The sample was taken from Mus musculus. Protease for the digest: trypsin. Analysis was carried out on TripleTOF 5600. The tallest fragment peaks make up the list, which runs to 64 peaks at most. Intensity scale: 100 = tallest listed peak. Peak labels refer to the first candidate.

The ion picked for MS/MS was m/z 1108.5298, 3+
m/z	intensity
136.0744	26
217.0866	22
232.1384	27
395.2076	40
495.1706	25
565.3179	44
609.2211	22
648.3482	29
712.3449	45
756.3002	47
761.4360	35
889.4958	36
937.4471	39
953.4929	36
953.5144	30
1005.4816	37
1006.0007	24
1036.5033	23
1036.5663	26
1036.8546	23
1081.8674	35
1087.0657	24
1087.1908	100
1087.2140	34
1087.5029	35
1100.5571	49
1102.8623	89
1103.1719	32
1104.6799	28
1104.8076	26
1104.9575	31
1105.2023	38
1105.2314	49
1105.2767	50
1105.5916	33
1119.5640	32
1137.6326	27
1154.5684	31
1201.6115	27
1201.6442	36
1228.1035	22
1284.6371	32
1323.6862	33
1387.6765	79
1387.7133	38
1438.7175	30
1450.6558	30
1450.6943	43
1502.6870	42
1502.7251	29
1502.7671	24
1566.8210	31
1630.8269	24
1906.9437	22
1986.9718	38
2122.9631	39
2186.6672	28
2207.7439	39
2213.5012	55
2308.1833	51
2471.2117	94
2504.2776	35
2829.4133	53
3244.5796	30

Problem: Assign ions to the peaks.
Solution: 136.0744 (imm. Y), 217.0866 (b2), 232.1384 (y2), 395.2076 (y3), 495.1706 (b4), 565.3179 (y5), 609.2211 (b5), 648.3482 (y6-CH4SO), 712.3449 (y6), 756.3002 (b6), 761.4360 (y7-CH4SO), 889.4958 (y8-CH4SO), 937.4471 (y16++), 953.4929 (y8), 1036.5033 (y26+++), 1036.5663 (y9-CH4SO), 1087.1908 (precursor-CH4SO+++), 1100.5571 (y9), 1102.8623 (precursor-NH3+++), 1154.5684 (y20++), 1201.6115 (y10), 1228.1035 (y21++), 1284.6371 (y22++), 1323.6862 (y12-CH4SO), 1387.6765 (y12), 1450.6558 (b12), 1502.6870 (y13), 1630.8269 (y14), 1986.9718 (y17), 2122.9631 (b18), 2308.1833 (y20), 2504.2776 (y22-CH4SO), 2829.4133 (y24)

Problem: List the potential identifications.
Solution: TDYDNFLM[+15.9949]AHLINEKDGETFQLM[+15.9949]GLYGR
Confidence in the match: 99%
Other possibilities: none